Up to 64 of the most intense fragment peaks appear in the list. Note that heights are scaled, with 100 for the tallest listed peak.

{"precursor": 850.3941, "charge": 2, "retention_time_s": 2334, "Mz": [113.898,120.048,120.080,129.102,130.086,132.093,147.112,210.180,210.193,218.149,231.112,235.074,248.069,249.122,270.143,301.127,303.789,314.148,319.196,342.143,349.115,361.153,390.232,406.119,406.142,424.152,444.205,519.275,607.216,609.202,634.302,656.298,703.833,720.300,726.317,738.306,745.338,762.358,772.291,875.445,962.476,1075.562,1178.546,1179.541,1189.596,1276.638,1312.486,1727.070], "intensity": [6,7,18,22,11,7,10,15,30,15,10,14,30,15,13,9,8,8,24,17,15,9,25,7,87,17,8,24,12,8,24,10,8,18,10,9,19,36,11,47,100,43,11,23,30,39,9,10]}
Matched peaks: imm. F 120.08; y1-H2O 129.10; y1-NH3 130.09; y1 147.11; y2 218.15; int M(ox)S 235.07; a2 249.12; y3 319.20; int M(ox)SN 349.12; y4 390.23; b3-H2O 406.14; b3 424.15; int SIQD 444.21; y5 519.28; b5-H2O 607.22; y6 634.30; b6-H2O 720.30; b6 738.31; y7-NH3 745.34; y7 762.36; y8 875.45; y9 962.48; y10 1075.56; y11 1189.60; y12 1276.64
Likeliest peptide: EFM(ox)SNLSIQDEATAK (99%)
PTMs: oxidation on M3; Molecular formula: C71H114N18O28S; Monoisotopic mass: 1698.7771 Da; Intensity explained: 71%; Bond coverage: 12 of 14; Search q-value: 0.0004; Observed mass: 1698.774 Da

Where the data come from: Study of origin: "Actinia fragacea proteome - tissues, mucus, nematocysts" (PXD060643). The sample derives from Actinia fragacea. Protease used: trypsin. Spectra were acquired by HCD fragmentation; the instrument was Q Exactive HF.